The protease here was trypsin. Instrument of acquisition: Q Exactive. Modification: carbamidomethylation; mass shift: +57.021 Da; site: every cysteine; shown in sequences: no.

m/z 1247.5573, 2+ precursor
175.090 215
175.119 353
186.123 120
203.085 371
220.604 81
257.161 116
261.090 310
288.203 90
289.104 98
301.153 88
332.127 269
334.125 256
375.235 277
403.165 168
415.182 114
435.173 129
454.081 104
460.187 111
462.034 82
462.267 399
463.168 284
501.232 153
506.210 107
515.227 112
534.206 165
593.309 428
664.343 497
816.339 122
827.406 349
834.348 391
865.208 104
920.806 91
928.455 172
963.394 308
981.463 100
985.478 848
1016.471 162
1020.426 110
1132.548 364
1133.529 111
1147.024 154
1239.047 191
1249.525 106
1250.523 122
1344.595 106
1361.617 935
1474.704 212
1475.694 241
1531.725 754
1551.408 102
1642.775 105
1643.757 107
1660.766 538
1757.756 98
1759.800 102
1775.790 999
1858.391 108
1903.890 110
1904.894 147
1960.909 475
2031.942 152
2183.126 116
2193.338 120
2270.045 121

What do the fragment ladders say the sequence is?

The precursor has m/z 1247.5573 and charge 2+, which gives a neutral mass of 2493.100 Da.

y series from the C-terminal end, starting value H2O + H+ (19.018):
y1 175.119: +156.101 = R
y2 288.203: +113.084 = L/I
y3 375.235: +87.032 = S
y4 462.267: +87.032 = S
y5 593.309: +131.042 = M
y6 664.343: +71.034 = A
y7 827.406: +163.063 = Y
y8 928.455: +101.049 = T
y9 985.478: +57.023 = G
y10 1132.548: +147.070 = F
y12 1361.617: +229.069 = a gap consistent with D + N
y13 1474.704: +113.087 = L/I
y14 1531.725: +57.021 = G
y15 1660.766: +129.041 = E
y16 1775.790: +115.024 = D
y17 1903.890: +128.100 = K
y18 1960.909: +57.019 = G
y19 2031.942: +71.033 = A
Mass difference, last y ion to MH+: 462.17 = a gap, left open

Reading the b ions from the N-terminus, with a proton (1.007) as the start:
b2 203.085: +202.078 = a gap consistent with A + M, or D + S, or T + T
b3 334.125: +131.040 = M
b4 463.168: +129.043 = E
b5 534.206: +71.038 = A
b? 834.348: +300.142 = a gap consistent with H + Y, or N + W
b? 963.394: +129.046 = E

Result: <gap 202.078>MEAGKDEGL<gap 229.069>FGTYAMSSLR, incomplete where a mass is shown. L = Leu or Ile.

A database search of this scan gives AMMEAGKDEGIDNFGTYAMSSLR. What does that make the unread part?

- AM: calculated 202.078, observed 202.078
- DN: calculated 229.070, observed 229.069
Peptide mass: 2493.097 Da (calculated).

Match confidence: very strong
Assignments: {"175.090": "a_2", "175.119": "y_1", "186.123": "int(GK)", "203.085": "b_2", "257.161": "int(AGK)", "261.090": "int(ME)", "288.203": "y_2", "301.153": "int(GKD)", "332.127": "int(MEA)", "334.125": "b_3", "375.235": "y_3", "415.182": "int(DEGI)", "435.173": "a_4", "462.267": "y_4", "463.168": "b_4", "506.210": "a_5", "534.206": "b_5", "593.309": "y_5", "664.343": "y_6", "816.339": "b_8-H2O", "827.406": "y_7", "834.348": "b_8", "928.455": "y_8", "963.394": "b_9", "985.478": "y_9", "1016.471": "y_19++", "1132.548": "y_10", "1239.047": "precursor-NH3++", "1344.595": "y_12-NH3", "1361.617": "y_12", "1474.704": "y_13", "1531.725": "y_14", "1660.766": "y_15", "1775.790": "y_16", "1903.890": "y_17", "1904.894": "y_17 isotope", "1960.909": "y_18", "2031.942": "y_19"}